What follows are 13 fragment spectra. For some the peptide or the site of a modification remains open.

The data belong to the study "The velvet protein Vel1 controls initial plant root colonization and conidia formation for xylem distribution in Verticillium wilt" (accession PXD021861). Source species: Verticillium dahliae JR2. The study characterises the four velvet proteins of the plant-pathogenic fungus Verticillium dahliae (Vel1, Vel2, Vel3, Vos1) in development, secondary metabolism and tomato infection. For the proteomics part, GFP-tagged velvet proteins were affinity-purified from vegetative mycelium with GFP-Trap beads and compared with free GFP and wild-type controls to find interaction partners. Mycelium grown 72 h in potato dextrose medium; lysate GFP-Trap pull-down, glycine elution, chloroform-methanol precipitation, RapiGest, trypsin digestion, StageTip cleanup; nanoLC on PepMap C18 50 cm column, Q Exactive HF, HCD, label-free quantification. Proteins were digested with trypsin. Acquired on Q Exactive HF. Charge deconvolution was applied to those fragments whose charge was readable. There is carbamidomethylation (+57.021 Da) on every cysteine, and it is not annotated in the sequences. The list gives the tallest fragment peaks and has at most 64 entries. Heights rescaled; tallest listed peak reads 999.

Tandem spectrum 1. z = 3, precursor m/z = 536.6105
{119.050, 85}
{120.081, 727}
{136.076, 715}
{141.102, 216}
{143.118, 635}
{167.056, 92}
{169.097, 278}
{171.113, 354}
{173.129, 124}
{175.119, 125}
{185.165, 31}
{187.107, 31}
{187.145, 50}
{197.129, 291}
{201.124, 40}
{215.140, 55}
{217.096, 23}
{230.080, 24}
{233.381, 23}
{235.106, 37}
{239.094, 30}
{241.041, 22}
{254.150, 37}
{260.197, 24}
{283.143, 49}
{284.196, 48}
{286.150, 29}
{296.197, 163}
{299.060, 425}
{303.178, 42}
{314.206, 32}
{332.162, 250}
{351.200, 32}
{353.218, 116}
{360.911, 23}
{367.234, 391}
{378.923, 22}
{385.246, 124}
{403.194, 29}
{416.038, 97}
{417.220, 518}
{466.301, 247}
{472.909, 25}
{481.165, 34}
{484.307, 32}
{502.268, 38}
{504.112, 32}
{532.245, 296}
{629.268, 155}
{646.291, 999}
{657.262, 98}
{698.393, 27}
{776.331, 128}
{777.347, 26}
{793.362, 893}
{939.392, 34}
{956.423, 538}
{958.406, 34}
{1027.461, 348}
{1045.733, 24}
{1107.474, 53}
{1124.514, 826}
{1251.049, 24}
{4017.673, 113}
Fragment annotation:
| m/z | ion |
|---|---|
| 646.29 | y5+ |
| 793.36 | y6+ |
| 1124.51 | y9+ |
| 120.08 | immonium F |
| 136.08 | immonium Y |
| 143.12 | a2+ |
| 956.42 | y7+ |
| 417.22 | y3+ |
| 367.23 | b4-H2O+ |
| 171.11 | b2+ |
| 1027.46 | y8+ |
| 532.25 | y4+ |
| 197.13 | int VP |
| 169.10 | int PA |
| 332.16 | int PAY |
| 466.30 | b5-H2O+ |
| 141.10 | int PA-CO |
| 296.20 | int VIT-H2O |
| 629.27 | y5-NH3+ |
| 776.33 | y6-NH3+ |
| 175.12 | y1+ |
| 385.25 | b4+ |
| 173.13 | int TV-CO |
| 215.14 | int IT |
| 187.15 | int IT-CO |
| 284.20 | b3+ |
| 303.18 | y2+ |
| 201.12 | int TV |
| 235.11 | int AY |
| 939.39 | y7-NH3+ |
| 314.21 | int VIT |
| 286.15 | y2-NH3+ |
| 230.08 | int ND |
Assignment: AVITVPAYFNDNQR [0.99]
Mods: none
Mass error: -0.4 ppm
Order not shown by the fragments: A1-V2

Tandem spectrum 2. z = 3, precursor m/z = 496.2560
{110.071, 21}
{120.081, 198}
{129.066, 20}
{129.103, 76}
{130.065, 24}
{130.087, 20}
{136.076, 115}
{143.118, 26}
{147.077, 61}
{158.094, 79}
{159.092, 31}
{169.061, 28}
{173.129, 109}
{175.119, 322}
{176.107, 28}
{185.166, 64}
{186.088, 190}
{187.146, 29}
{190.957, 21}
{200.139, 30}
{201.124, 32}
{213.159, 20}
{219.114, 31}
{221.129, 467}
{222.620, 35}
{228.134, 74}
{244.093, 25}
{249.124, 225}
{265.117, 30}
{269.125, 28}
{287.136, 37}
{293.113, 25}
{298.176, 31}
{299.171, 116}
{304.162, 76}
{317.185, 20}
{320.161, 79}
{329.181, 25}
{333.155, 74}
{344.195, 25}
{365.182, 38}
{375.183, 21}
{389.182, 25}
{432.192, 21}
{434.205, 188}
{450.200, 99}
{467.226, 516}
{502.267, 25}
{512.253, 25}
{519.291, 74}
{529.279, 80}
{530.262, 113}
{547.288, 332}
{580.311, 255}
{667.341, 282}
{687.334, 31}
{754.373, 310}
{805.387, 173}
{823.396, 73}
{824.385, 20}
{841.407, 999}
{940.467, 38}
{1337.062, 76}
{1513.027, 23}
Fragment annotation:
| m/z | ion |
|---|---|
| 841.41 | y7+ |
| 467.23 | y3+ |
| 221.13 | a2+ |
| 547.29 | b5+ |
| 175.12 | y1+ |
| 754.37 | y6+ |
| 667.34 | y5+ |
| 580.31 | y4+ |
| 249.12 | b2+ |
| 120.08 | immonium F |
| 186.09 | int AN |
| 434.21 | b4+ |
| 299.17 | int ANL |
| 136.08 | immonium Y |
| 530.26 | b5-NH3+ |
| 173.13 | int SL-CO |
| 450.20 | y3-NH3+ |
| 529.28 | b5-H2O+ |
| 158.09 | y1-NH3+ |
| 320.16 | b3+ |
| 304.16 | y2+ |
| 519.29 | a5+ |
| 333.16 | int FAN |
| 228.13 | int NL |
| 823.40 | y7-H2O+ |
| 185.17 | int LV-CO |
| 940.47 | y8+ |
| 287.14 | y2-NH3+ |
| 201.12 | int SL |
| 219.11 | int FA |
| 200.14 | int NL-CO |
| 265.12 | int YE-CO |
| 293.11 | int YE |
| 213.16 | int LV |
| 824.39 | y7-NH3+ |
Assignment: TFANLVSSSLYER [0.99]
Mods: none
Mass error: -0.1 ppm
Order not shown by the fragments: T1-F2

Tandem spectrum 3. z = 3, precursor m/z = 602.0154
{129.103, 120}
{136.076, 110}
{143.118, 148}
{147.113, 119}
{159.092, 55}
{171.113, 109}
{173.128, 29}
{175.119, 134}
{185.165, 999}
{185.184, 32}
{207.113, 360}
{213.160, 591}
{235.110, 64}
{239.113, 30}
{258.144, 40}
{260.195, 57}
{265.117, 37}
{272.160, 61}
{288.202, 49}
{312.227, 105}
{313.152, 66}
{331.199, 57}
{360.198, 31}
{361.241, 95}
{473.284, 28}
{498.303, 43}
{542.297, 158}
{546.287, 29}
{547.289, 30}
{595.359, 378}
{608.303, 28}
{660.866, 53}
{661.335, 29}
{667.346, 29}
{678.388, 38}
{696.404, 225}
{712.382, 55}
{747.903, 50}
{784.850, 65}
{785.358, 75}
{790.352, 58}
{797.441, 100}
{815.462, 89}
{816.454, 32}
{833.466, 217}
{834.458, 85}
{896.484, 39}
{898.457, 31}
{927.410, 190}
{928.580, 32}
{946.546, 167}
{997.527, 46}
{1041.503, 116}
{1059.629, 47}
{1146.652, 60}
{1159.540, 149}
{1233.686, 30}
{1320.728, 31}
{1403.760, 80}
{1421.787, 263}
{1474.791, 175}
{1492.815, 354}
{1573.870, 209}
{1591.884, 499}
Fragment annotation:
| m/z | ion |
|---|---|
| 185.17 | a2+ |
| 213.16 | b2+ |
| 1591.88 | y15+ |
| 595.36 | y5+ |
| 1492.82 | y14+ |
| 1421.79 | y13+ |
| 696.40 | y6+ |
| 833.47 | y7+ |
| 1573.87 | y15-H2O+ |
| 1474.79 | y14-H2O+ |
| 946.55 | y8+ |
| 143.12 | int VA-CO |
| 129.10 | y1-H2O+ |
| 147.11 | y1+ |
| 171.11 | int VA |
| 312.23 | b3+ |
| 361.24 | y3+ |
| 815.46 | y7-H2O+ |
| 1403.76 | y13-H2O+ |
| 272.16 | int VAT |
| 1146.65 | y10+ |
| 260.20 | y2+ |
| 660.87 | y12++ |
| 1059.63 | y9+ |
| 498.30 | y4+ |
| 678.39 | y6-H2O+ |
| 1320.73 | y12+ |
| 239.11 | int HT |
| 1233.69 | y11+ |
Assignment: VIVATSSSLLHTPHTLK [0.99]
Mods: none
Mass error: -0.6 ppm
Order not shown by the fragments: V1-I2

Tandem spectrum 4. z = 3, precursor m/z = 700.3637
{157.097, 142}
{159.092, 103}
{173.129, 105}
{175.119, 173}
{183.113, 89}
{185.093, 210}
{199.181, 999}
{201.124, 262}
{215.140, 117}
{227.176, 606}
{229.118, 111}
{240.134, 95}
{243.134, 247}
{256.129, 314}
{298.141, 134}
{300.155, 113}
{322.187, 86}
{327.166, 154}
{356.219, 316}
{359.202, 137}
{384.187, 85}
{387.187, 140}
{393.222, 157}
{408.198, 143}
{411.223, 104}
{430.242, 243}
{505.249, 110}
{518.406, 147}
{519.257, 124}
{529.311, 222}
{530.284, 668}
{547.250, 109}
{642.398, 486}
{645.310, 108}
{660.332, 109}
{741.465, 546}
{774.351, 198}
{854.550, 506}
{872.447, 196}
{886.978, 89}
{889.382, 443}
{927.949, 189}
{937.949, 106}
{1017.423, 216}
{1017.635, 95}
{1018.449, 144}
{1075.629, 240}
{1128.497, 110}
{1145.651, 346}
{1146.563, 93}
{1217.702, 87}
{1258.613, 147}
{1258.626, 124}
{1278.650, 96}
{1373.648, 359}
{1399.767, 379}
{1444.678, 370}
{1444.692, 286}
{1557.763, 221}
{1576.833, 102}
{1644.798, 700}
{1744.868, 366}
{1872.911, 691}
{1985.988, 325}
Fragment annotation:
| m/z | ion |
|---|---|
| 199.18 | a2+ |
| 1644.80 | y14+ |
| 1872.91 | y16+ |
| 530.28 | y4+ |
| 227.18 | b2+ |
| 889.38 | y7+ |
| 1444.68 | y12+ |
| 1373.65 | y11+ |
| 1985.99 | y17+ |
| 356.22 | b3+ |
| 201.12 | int SL |
| 243.13 | int LE |
| 1557.76 | y13+ |
| 774.35 | y6+ |
| 872.45 | y15++ |
| 927.95 | y16-H2O++ |
| 175.12 | y1+ |
| 393.22 | y3+ |
| 1258.61 | y10+ |
| 387.19 | int SLAD |
| 215.14 | int LE-CO |
| 300.16 | int LAD |
| 229.12 | int EV |
| 1128.50 | y9-NH3+ |
| 645.31 | y5+ |
| 173.13 | int SL-CO |
| 183.11 | int SL-H2O |
| 322.19 | y2+ |
Assignment: ILEVSLADLQKDEDHAFR [0.99]
Mods: none
Mass error: -0.1 ppm
Order not shown by the fragments: L9-K11

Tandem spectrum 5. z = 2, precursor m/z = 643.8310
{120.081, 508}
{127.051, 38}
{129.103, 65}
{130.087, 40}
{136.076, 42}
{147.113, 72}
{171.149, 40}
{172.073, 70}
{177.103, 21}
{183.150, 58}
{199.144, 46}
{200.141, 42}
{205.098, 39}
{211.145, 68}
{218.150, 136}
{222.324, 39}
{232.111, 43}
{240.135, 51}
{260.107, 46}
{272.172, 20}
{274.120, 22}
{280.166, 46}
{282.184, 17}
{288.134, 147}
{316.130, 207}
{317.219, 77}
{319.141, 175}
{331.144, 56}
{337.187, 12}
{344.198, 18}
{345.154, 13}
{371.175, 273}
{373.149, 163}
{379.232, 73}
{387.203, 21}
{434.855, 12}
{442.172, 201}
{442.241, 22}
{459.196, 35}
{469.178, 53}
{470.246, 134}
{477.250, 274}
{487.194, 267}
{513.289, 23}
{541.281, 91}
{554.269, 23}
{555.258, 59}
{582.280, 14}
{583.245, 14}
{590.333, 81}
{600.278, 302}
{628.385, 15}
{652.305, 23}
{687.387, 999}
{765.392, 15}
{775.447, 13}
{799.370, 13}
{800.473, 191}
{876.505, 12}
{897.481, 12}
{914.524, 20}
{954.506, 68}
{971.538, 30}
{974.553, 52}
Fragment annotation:
| m/z | ion |
|---|---|
| 687.39 | y6+ |
| 120.08 | immonium F |
| 600.28 | b6+ |
| 477.25 | y4+ |
| 371.18 | int PIC |
| 487.19 | b5+ |
| 316.13 | b3+ |
| 800.47 | y7+ |
| 319.14 | int FGN |
| 373.15 | b4+ |
| 288.13 | a3+ |
| 218.15 | y2+ |
| 470.25 | int PICV |
| 541.28 | int PICVA |
| 590.33 | y5+ |
| 317.22 | y3+ |
| 147.11 | y1+ |
| 172.07 | int GN |
| 954.51 | y9-NH3+ |
| 211.15 | int LP |
| 129.10 | y1-H2O+ |
| 183.15 | int LP-CO |
| 331.14 | int CVA |
| 260.11 | int CV |
| 232.11 | int CV-CO |
| 200.14 | y2-H2O+ |
| 130.09 | y1-NH3+ |
| 205.10 | int GF |
| 459.20 | a5+ |
| 971.54 | y9+ |
| 274.12 | int IC |
| 177.10 | int GF-CO |
| 344.20 | y6++ |
| 345.15 | a4+ |
| 897.48 | y8-NH3+ |
Assignment: [-17.0265]-QGFGNLPICVAK [0.99]
Mods: cyclisation to pyroglutamate on the N-terminus
Mass error: -1.1 ppm
Order not shown by the fragments: Q1-F3

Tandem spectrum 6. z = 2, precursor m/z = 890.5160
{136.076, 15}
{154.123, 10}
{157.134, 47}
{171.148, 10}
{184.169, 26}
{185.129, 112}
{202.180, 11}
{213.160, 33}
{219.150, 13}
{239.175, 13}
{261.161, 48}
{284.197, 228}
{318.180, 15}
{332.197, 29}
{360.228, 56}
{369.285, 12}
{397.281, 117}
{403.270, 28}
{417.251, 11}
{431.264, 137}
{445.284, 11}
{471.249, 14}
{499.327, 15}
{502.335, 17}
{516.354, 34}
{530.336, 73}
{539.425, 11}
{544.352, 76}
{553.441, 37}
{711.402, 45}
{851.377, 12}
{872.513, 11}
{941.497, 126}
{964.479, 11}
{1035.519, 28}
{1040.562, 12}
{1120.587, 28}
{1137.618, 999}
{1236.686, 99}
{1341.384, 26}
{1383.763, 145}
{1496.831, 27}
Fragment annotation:
| m/z | ion |
|---|---|
| 1137.62 | y10+ |
| 284.20 | b3+ |
| 1383.76 | y12+ |
| 941.50 | y8+ |
| 397.28 | b4+ |
| 185.13 | b2+ |
| 1236.69 | y11+ |
| 544.35 | b5+ |
| 360.23 | int VIF |
| 261.16 | int IF |
| 157.13 | a2+ |
| 516.35 | a5+ |
| 213.16 | int IV |
| 1120.59 | y10-NH3+ |
| 1496.83 | y13+ |
| 471.25 | y8++ |
| 369.29 | a4+ |
| 1040.56 | y9+ |
Assignment: AIVIFVPVPSLQGFHR [0.90]
Mods: none
Mass error: -1.2 ppm
Order not shown by the fragments: A1-I2, P9-R16

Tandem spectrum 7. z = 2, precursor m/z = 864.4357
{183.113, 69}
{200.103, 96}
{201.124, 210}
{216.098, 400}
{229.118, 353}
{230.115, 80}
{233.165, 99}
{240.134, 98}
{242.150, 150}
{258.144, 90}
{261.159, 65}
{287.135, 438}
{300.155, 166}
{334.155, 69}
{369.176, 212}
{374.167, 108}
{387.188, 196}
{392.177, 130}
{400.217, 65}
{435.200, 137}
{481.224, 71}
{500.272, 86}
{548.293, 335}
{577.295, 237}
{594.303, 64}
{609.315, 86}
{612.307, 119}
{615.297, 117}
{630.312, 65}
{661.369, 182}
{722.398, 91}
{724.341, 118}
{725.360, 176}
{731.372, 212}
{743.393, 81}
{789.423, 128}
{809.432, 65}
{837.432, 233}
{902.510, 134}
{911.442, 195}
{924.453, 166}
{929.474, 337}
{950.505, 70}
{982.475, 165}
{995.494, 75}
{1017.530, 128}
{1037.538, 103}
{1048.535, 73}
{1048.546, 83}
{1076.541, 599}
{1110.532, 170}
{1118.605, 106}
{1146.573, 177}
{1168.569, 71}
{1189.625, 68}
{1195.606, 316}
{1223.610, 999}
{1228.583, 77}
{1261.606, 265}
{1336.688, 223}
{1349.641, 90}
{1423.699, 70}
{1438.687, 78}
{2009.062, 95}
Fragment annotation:
| m/z | ion |
|---|---|
| 1223.61 | b10+ |
| 1076.54 | b9+ |
| 287.14 | y4-H2O+ |
| 216.10 | int SGA |
| 229.12 | b2+ |
| 929.47 | b8+ |
| 1195.61 | a10+ |
| 1336.69 | b11+ |
| 369.18 | b4-H2O+ |
| 201.12 | a2+ |
| 387.19 | b4+ |
| 300.16 | b3+ |
| 392.18 | y5+ |
| 612.31 | b10++ |
| 615.30 | b6+ |
| 374.17 | y5-H2O+ |
| 233.17 | int FI-CO |
| 240.13 | int ISG-H2O |
| 200.10 | int GAA |
| 258.14 | int ISG |
| 609.32 | int KWFF |
| 500.27 | b5+ |
| 1048.55 | a9+ |
| 743.39 | b7+ |
| 230.12 | y3-H2O+ |
| 481.22 | int WFF |
| 334.16 | int WF |
| 261.16 | int FI |
| 594.30 | int WFFI |
Assignment: IDASIDKWFFISGAAS [0.99]
Mods: none
Mass error: +0.1 ppm
Order not shown by the fragments: I1-D2, S12-S16

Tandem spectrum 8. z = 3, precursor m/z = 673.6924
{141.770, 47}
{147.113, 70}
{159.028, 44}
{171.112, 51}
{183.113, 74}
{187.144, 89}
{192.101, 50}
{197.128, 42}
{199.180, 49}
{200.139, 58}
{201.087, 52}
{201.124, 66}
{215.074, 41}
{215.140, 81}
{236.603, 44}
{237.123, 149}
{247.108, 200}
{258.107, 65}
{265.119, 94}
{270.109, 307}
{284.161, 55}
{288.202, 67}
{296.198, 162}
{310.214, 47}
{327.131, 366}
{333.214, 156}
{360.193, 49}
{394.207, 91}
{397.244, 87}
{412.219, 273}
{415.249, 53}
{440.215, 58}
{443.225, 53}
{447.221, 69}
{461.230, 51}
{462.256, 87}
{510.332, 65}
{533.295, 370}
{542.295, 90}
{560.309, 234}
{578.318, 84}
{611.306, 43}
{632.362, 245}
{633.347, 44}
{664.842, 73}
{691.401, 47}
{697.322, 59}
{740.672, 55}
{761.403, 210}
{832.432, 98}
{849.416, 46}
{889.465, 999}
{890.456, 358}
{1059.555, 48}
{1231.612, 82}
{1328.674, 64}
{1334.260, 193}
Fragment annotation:
| m/z | ion |
|---|---|
| 889.47 | y9+ |
| 533.30 | y5+ |
| 327.13 | int PGDG |
| 270.11 | int PGD |
| 632.36 | y6+ |
| 560.31 | b5-H2O+ |
| 761.40 | y7+ |
| 247.11 | b2-H2O+ |
| 333.21 | y3+ |
| 237.12 | a2+ |
| 832.43 | y8+ |
| 265.12 | b2+ |
| 187.14 | int TL-CO |
| 462.26 | y4+ |
| 578.32 | b5+ |
| 1231.61 | y13+ |
| 215.14 | int TL |
| 183.11 | int TV-H2O |
| 664.84 | y14++ |
| 147.11 | y1+ |
| 447.22 | b4-H2O+ |
| 201.12 | int TV |
| 258.11 | int GAE |
| 1328.67 | y14+ |
| 440.22 | int PGDGI |
| 201.09 | int AE |
| 171.11 | int GI |
| 1059.56 | y11+ |
| 691.40 | b6+ |
| 197.13 | int TL-H2O |
Assignment: YTVTLIPGDGIGAEVAESVK [0.99]
Mods: none
Mass error: -0.9 ppm
Order not shown by the fragments: Y1-T2, V3-L5, G8-D9, G10-I11, S18-V19

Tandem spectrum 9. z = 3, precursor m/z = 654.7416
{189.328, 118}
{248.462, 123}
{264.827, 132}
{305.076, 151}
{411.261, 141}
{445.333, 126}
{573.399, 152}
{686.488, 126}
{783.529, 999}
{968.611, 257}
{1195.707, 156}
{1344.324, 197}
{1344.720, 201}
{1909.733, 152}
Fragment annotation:
| m/z | ion |
|---|---|
| 783.53 | y7+ |
| 968.61 | y9+ |
| 573.40 | y5+ |
| 411.26 | int PLSL |
| 686.49 | y6+ |
Assignment: VKAVVAGAAGGIGQPLSLLLK [0.60]; something unlisted [0.40]

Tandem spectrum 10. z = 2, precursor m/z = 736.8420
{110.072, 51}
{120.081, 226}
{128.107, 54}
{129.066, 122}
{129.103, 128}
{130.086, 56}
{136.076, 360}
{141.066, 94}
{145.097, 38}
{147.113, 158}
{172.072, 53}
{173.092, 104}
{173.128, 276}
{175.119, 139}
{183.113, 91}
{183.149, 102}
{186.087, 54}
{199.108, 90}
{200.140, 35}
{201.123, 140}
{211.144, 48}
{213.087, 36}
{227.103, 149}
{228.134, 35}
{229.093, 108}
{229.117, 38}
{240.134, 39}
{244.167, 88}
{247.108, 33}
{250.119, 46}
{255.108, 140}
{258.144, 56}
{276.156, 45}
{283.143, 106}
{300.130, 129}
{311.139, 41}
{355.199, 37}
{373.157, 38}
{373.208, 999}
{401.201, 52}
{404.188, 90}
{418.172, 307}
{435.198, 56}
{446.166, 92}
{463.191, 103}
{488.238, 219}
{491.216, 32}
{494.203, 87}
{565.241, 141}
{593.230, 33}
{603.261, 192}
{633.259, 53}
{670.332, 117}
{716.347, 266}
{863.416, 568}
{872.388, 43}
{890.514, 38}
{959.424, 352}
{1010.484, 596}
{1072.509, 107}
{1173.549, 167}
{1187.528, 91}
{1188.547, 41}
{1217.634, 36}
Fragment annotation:
| m/z | ion |
|---|---|
| 373.21 | y3+ |
| 1010.48 | y8+ |
| 863.42 | y7+ |
| 136.08 | immonium Y |
| 716.35 | y6+ |
| 120.08 | immonium F |
| 488.24 | y4+ |
| 603.26 | y5+ |
| 1173.55 | y9+ |
| 147.11 | y1+ |
| 227.10 | int PE |
| 201.12 | int LD-CO |
| 300.13 | b4+ |
| 129.10 | y1-H2O+ |
| 129.07 | b2+ |
| 229.09 | int GGN |
| 283.14 | int YF-CO |
| 463.19 | b5+ |
| 446.17 | b5-NH3+ |
| 199.11 | int PE-CO |
| 130.09 | y1-NH3+ |
| 435.20 | a5+ |
| 258.14 | y2-H2O+ |
| 186.09 | b3+ |
| 172.07 | int GN |
| 276.16 | y2+ |
| 311.14 | int YF |
| 229.12 | int LD |
| 355.20 | y3-H2O+ |
| 213.09 | int DP |
| 593.23 | b6-NH3+ |
| 491.22 | int FLDD |
Assignment: AGGNYFFLDDPEK [0.90]
Mods: none
Mass error: +5.1 ppm
Order not shown by the fragments: A1-G2

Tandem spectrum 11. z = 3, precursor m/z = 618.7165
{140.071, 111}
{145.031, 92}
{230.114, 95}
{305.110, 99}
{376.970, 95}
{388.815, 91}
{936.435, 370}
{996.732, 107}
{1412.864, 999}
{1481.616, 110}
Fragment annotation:
| m/z | ion |
|---|---|
| 1412.86 | y13+ |
| 230.11 | b2+ |
Assignment: QTLVPGTVLILLAGRFR [0.60]; something unlisted [0.40]

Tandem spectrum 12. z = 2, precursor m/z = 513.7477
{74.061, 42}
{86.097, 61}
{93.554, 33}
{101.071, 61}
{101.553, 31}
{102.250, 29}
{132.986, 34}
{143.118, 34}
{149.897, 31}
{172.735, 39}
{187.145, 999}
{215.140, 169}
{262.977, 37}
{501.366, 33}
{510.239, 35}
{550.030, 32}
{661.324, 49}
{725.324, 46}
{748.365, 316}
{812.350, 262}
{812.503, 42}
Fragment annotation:
| m/z | ion |
|---|---|
| 187.15 | a2+ |
| 812.35 | y7+ |
| 215.14 | b2+ |
| 101.07 | immonium Q |
| 86.10 | immonium L/I |
| 661.32 | y6-CH4SO+ |
| 725.32 | y6+ |
| 74.06 | a1+ |
| 510.24 | y4+ |
Assignment: TLSSQM[+15.9949]STR [0.90]
Mods: oxidation on M6
Mass error: -0.3 ppm
Order not shown by the fragments: T1-L2, S4-Q5, M6-R9

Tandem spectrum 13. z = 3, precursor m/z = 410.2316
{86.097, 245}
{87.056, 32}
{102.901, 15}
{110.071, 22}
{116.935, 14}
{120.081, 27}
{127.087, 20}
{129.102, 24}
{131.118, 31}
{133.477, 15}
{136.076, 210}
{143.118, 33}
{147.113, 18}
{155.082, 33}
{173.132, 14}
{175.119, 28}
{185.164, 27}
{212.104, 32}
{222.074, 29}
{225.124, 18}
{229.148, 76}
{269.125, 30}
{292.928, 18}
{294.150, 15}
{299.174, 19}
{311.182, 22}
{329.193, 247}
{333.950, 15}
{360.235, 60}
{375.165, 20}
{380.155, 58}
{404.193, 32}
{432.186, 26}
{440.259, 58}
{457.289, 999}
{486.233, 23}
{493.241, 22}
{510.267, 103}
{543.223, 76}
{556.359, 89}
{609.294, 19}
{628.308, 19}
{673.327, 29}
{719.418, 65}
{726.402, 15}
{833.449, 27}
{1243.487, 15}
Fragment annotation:
| m/z | ion |
|---|---|
| 457.29 | y4+ |
| 86.10 | immonium L/I |
| 136.08 | immonium Y |
| 510.27 | b5+ |
| 556.36 | y5+ |
| 229.15 | y4++ |
| 719.42 | y6+ |
| 360.24 | y3+ |
| 440.26 | y4-NH3+ |
| 155.08 | int GP |
| 87.06 | immonium N |
| 212.10 | int PN |
| 269.13 | int GPN |
| 673.33 | b6+ |
| 432.19 | int GPNY |
| 129.10 | y1-H2O+ |
| 311.18 | int PGR |
| 493.24 | b5-NH3+ |
| 127.09 | int GP-CO |
| 375.17 | int PNY |
| 299.17 | b3+ |
| 628.31 | int PNYVPG |
| 147.11 | y1+ |
| 225.12 | b2-NH3+ |
Assignment: IQGPNYVPGRK [0.99]
Mods: none
Mass error: +0.5 ppm
Order not shown by the fragments: I1-G3, P4-N5, G9-R10